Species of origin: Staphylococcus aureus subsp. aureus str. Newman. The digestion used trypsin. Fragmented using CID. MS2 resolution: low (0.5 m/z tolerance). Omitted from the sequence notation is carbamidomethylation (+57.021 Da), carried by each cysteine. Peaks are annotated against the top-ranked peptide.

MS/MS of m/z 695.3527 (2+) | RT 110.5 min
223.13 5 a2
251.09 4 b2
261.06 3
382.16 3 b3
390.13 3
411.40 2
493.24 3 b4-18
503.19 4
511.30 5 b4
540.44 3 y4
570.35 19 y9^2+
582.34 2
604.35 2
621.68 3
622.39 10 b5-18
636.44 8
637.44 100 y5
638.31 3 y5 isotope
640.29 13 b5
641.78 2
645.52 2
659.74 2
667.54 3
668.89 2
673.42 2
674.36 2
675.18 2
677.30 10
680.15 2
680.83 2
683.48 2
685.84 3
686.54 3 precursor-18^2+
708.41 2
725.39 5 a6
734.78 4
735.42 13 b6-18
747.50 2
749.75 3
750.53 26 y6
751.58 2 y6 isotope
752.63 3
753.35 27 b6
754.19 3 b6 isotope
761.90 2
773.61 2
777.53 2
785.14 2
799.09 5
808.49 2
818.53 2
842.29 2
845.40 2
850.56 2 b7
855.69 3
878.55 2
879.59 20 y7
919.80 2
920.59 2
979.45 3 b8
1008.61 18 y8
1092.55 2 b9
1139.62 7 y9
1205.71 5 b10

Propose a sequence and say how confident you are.
SYMEEIPELIR[Label:13C(6)15N(4)]
Certainty: 99%
Other possibilities: none close

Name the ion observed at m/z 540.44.
m/z 540.44 is due to y4, that is, the last 4 residues (ELIR), charge 1+.

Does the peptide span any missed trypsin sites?
Missed sites: 0.

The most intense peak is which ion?
mz=637.44; ion=y5; description=the last 5 residues (PELIR), charge 1+